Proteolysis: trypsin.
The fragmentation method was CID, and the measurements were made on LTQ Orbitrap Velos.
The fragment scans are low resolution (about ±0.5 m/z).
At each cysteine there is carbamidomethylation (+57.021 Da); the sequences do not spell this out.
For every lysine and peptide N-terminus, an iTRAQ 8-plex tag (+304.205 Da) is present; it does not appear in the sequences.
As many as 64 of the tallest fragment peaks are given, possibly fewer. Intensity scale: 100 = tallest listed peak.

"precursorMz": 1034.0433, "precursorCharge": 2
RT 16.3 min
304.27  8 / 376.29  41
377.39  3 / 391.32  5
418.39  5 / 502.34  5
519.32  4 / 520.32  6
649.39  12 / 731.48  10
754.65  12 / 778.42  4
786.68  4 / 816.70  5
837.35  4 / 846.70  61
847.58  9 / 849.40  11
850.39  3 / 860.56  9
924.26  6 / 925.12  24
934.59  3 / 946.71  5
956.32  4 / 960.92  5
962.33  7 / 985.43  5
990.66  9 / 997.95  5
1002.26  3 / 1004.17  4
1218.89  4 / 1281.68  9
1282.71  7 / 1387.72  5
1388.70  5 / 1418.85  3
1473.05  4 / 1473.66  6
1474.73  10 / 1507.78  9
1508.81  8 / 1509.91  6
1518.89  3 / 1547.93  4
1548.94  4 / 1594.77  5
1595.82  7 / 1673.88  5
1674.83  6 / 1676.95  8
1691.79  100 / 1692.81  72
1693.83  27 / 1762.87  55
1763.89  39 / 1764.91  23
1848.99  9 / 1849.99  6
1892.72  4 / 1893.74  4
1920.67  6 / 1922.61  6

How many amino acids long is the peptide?
Residues: 13.

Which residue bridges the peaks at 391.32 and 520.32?
The two peaks differ by 129.00; this matches glutamate (E), residue mass 129.04.

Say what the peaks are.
{"304.27": "y(2) +ER", "391.32": "y(3) +S", "520.32": "y(4) +E", "649.39": "y(5) +E", "778.42": "y(6) +E", "849.40": "y(7) +A", "1281.68": "y(8) +K", "1507.78": "y(10) +PE", "754.65": "y(10) 2+", "1594.77": "y(11) +S", "1691.79": "y(12) +P", "846.70": "y(12) 2+", "376.29": "b(1) +A", "1218.89": "b(6)", "1418.85": "b(8) +AE", "1547.93": "b(9) +E", "1676.95": "b(10) +E", "502.34": "y(4)-H2O", "1673.88": "y(12)-H2O", "1674.83": "y(12)-NH3", "377.39": "b(1) isotope", "850.39": "y(7) isotope", "1282.71": "y(8) isotope", "1508.81": "y(10) isotope", "1548.94": "b(9) isotope", "1692.81": "y(12) isotope"}

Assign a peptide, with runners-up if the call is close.
APSPEKAEEESER, 99%

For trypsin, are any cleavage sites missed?
The number of missed sites is 1: after K6.